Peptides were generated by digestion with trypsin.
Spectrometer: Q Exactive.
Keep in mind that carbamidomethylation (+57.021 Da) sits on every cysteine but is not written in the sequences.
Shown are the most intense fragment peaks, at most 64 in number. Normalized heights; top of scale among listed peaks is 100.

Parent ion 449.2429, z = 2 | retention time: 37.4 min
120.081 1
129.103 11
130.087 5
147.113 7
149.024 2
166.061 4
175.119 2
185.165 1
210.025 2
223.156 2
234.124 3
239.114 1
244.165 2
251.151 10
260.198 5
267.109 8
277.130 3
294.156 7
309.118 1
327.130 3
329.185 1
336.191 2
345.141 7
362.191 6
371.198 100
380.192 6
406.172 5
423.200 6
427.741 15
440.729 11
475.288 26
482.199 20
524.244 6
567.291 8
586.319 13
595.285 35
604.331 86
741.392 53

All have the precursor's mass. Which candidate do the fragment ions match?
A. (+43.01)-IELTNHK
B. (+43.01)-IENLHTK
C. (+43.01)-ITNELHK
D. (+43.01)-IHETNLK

D, (+43.01)-IHETNLK. Matches among the b and y ions: 3 for A, 3 for B, 3 for C and 9 for D.

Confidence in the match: 0.85
Peak annotations: 371.198 y6^2+, 604.331 y5, 741.392 y6, 475.288 y4, 482.199 int(HETN), 586.319 y5-H2O, 440.729 p-NH3^2+, 129.103 a1, 267.109 int(HE), 147.113 y1, 345.141 int(ETN), 294.156 b2, 423.200 b3, 524.244 b4, 362.191 y6-H2O^2+, 130.087 y1-NH3, 260.198 y2, 327.130 int(ETN-H2O), 239.114 int(HE-CO), 329.185 int(TNL)